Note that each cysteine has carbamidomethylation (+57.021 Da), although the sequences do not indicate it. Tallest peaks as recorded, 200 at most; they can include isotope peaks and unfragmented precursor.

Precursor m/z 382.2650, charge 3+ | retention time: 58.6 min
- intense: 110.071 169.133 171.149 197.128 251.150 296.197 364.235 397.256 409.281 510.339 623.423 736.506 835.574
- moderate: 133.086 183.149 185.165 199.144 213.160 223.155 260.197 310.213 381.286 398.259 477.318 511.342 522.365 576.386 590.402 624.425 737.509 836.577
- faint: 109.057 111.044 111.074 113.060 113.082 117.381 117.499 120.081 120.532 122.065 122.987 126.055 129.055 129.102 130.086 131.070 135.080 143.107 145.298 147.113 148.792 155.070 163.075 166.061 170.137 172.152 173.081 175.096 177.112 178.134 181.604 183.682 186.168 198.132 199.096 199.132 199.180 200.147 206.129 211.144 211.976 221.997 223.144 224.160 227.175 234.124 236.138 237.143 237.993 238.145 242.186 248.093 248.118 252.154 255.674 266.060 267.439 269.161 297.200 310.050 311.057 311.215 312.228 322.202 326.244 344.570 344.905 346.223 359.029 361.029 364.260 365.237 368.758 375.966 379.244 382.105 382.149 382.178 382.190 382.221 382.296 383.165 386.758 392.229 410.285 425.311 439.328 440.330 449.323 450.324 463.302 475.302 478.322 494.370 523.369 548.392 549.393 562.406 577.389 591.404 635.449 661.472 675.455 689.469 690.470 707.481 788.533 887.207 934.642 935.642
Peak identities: 147.113 = y1, 260.197 = y2, 397.256 = y3, 199.132 = y3(2+), 510.339 = y4, 255.674 = y4(2+), 623.423 = y5, 736.506 = y6, 368.758 = y6(2+), 835.574 = y7, 934.642 = y8, 344.570 = y9(3+), 211.144 = b2, 310.213 = b3, 409.281 = b4, 522.365 = b5, 635.449 = b6, 129.102 = y1-H2O, 130.086 = y1-NH3, 242.186 = y2-H2O, 379.244 = y3-H2O, 183.149 = a2, 381.286 = a4, 494.370 = a5, 296.197 = internal PVV, 312.228 = internal VVL, 326.244 = internal VLI, 364.235 = internal ILH, 425.311 = internal VVLI, 439.328 = internal VLIL, 477.318 = internal LILH, 110.071 = Imm-H, 111.074 = Imm-H isotope, 297.200 = internal PVV isotope, 311.215 = b3 isotope, 344.905 = y9(3+) isotope, 365.237 = internal ILH isotope, 398.259 = y3 isotope, 410.285 = b4 isotope, 440.330 = internal VLIL isotope, 478.322 = internal LILH isotope, 511.342 = y4 isotope, 523.369 = b5 isotope, 624.425 = y5 isotope, 737.509 = y6 isotope, 836.577 = y7 isotope, 935.642 = y8 isotope
Sequences that fit:
- LPVVLILHLK | 99%
Modifications: none; Elemental formula: C57H101N13O11; Mass error: -1.0 ppm; Explained intensity: 52%; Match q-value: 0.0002; Source protein: ubiquitinyl hydrolase 1 (Usp10, Q9W0L7); Protein positions: 1369-1378

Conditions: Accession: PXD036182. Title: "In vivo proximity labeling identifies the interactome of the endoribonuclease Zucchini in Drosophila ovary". Species of origin: Drosophila melanogaster. Peptides were produced with trypsin as the protease. The instrument was Orbitrap Eclipse, and the fragmentation method was HCD.